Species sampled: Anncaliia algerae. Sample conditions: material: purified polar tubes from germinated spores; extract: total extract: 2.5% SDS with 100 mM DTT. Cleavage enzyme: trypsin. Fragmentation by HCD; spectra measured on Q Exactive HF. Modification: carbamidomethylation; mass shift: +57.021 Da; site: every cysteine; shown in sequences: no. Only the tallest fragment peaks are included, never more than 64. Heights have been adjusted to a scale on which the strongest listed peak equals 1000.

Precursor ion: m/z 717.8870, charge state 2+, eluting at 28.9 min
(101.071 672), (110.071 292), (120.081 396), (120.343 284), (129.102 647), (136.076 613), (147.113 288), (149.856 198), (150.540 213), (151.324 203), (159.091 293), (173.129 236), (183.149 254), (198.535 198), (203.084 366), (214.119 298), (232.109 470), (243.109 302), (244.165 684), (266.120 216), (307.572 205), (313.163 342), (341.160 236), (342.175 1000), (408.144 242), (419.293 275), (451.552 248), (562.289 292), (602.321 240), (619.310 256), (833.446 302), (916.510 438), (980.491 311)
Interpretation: VNQIFTLEM(ox)VPK, probability 99%
Formula: C65H107N15O19S
Precursor error: +0.4 ppm
Intensity explained: 45%
Bonds covered: 6 of 11
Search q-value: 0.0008
Taxon: Anncaliia algerae
Observed mass: 1433.759 Da
Residues whose order the peaks leave open: V1-N2, I4-F5, T6-L7, E8-V10
Ion assignments: b3 342.175; y2 244.165; Imm-Q 101.071; y1-H2O 129.102; y8-CH4SO 916.510; Imm-F 120.081; y7 833.446; b2 214.119; y1 147.113; y5 619.310; b5 602.321